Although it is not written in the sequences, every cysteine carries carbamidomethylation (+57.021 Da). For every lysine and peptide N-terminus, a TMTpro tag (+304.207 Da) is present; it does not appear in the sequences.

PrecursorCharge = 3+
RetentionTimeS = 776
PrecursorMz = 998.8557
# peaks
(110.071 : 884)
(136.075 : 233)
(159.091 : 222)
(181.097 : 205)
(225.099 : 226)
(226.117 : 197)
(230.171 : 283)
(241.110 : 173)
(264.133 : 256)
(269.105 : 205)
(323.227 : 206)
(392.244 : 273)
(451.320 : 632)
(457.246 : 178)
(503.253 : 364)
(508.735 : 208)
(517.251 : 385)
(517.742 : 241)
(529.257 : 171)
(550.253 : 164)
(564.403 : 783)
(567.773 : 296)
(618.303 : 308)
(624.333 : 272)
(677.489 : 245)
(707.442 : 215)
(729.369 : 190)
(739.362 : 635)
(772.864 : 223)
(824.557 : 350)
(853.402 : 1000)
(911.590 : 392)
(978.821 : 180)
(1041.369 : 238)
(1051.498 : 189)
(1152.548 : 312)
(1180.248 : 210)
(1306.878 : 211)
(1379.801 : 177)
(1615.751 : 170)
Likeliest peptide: STMDNPTTTQYASLMHSFILK
Estimated probability: 99%
Lower-ranked matches: none
Elemental formula: C120[13C]14H214N28[15N]4O40S2
Bond coverage: 12 of 20
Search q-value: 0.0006
Precursor neutral mass: 2993.545 Da
Annotation:
mz,ion
451.320,y1+
564.403,y2+
677.489,y3+
824.557,y4+
911.590,y5+
1379.801,y9+
392.244,b1+
624.333,b3+
739.362,b4+
853.402,b5+
1051.498,b7+
1152.548,b8+
1615.751,b12+
225.099,int(HS)
241.110,int(MH-CO)
269.105,int(MH)
529.257,int(PTTTQ)
110.071,imm(H)
136.075,imm(Y)

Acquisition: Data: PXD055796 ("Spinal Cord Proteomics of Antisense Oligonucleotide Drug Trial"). Taxon: Homo sapiens. Recorded for this sample: run type: fraction series; material: spinal cord tissue; extract: high-pH reversed-phase peptide fraction; fraction: 24. Protein digestion was performed with trypsin. For these measurements the instrument was Orbitrap Astral and fragmentation was done by HCD.